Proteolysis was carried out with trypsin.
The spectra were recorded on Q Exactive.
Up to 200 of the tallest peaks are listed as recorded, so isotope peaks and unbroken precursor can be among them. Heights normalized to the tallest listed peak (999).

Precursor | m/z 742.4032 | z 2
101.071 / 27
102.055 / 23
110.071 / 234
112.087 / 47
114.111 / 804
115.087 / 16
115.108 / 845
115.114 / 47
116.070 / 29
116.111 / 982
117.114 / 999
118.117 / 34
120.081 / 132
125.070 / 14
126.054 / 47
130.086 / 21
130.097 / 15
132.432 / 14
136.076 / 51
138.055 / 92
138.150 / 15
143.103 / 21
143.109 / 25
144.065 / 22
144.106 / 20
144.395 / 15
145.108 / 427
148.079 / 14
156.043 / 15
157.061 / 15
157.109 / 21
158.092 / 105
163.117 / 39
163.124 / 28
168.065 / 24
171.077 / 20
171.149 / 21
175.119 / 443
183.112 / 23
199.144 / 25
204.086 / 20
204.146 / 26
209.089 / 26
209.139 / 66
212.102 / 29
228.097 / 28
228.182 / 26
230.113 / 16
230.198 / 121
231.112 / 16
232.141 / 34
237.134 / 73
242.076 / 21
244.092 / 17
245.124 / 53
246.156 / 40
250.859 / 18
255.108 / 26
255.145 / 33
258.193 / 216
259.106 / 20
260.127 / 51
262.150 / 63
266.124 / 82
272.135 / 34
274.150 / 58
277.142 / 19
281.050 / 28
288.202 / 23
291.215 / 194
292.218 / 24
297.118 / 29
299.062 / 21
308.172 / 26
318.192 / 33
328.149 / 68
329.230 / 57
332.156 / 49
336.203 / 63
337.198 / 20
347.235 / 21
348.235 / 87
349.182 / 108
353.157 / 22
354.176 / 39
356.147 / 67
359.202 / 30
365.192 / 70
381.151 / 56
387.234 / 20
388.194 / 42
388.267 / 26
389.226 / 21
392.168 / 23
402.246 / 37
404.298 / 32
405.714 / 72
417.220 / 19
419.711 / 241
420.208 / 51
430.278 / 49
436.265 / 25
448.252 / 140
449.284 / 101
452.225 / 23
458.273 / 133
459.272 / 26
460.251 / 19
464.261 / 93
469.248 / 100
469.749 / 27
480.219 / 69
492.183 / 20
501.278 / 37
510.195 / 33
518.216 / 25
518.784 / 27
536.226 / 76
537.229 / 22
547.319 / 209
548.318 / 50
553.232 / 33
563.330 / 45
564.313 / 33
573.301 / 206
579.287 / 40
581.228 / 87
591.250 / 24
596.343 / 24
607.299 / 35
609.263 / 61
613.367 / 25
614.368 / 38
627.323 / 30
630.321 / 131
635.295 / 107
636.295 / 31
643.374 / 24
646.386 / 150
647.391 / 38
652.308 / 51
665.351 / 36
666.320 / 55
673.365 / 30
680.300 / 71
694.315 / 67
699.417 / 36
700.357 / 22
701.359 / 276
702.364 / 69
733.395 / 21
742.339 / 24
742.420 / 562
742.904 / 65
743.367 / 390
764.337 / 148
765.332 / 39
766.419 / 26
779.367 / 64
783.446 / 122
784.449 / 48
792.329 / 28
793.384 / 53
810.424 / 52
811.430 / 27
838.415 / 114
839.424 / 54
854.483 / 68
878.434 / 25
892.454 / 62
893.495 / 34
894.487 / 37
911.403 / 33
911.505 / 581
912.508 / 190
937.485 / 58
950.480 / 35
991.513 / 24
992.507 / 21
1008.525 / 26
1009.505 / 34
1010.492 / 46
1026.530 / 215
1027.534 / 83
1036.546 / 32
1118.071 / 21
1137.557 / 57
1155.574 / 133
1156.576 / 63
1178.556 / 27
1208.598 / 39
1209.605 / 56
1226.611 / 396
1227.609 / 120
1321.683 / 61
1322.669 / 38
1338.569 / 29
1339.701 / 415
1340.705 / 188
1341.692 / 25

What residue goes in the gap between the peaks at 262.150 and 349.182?
A difference of 87.032 is observed; it matches serine (S), residue mass 87.032.

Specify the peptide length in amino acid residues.
Residues: 13.

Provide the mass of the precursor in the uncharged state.
1482.792 Da. Working: subtract the proton mass 1.00728 from the m/z, then multiply by 2.

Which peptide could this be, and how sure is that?
(itraq4)-LAEDGAHVVVSSR (confident, 99%)

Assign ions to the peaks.
102.055 → Imm-E
110.071 → Imm-H
112.087 → Imm-R-NH3
114.111 → tag reporter
115.108 → tag reporter
115.114 → tag reporter
116.111 → tag reporter
117.114 → tag reporter
118.117 → tag reporter M+1
145.108 → whole tag
157.109 → y1-H2O
158.092 → y1-NH3
171.149 → VV-CO internal
175.119 → y1
199.144 → VV internal
209.139 → HV-CO internal
230.198 → a1
237.134 → HV internal
244.092 → DGA internal
245.124 → y2-NH3
258.193 → b1
262.150 → y2
266.124 → GAH internal
308.172 → AHV internal
329.230 → b2
332.156 → y3-NH3
336.203 → HVV internal
349.182 → y3
365.192 → GAHV internal
381.151 → DGAH internal
419.711 → b7++
430.278 → a3
448.252 → y4
458.273 → b3
459.272 → b3 M+1
469.248 → b8++
469.749 → b8++ M+1
518.784 → b9++
547.319 → y5
548.318 → y5 M+1
573.301 → b4
630.321 → b5
646.386 → y6
647.391 → y6 M+1
673.365 → a6
701.359 → b6
702.364 → b6 M+1
733.395 → prec-H2O++
766.419 → y7-NH3
783.446 → y7
784.449 → y7 M+1
810.424 → a7
811.430 → a7 M+1
838.415 → b7
839.424 → b7 M+1
854.483 → y8
893.495 → y9-H2O
911.505 → y9
912.508 → y9 M+1
937.485 → b8
1008.525 → y10-H2O
1009.505 → y10-NH3
1026.530 → y10
1027.534 → y10 M+1
1036.546 → b9
1137.557 → y11-H2O
1155.574 → y11
1156.576 → y11 M+1
1208.598 → y12-H2O
1209.605 → y12-H2O M+1
1226.611 → y12
1227.609 → y12 M+1

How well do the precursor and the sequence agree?
The error is +0.4 ppm relative to the theoretical m/z of 742.4029.

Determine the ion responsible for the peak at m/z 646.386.
That's y6 at m/z 646.386, in other words the last 6 residues (VVVSSR), charge 1+.

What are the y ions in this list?
y1, y2, y3, y4, y5, y6, y7, y8, y9, y10, y11 and y12.

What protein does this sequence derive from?
Dehydrogenase/reductase SDR family member 4 (Dhrs4, Q99LB2), residues 53 to 65.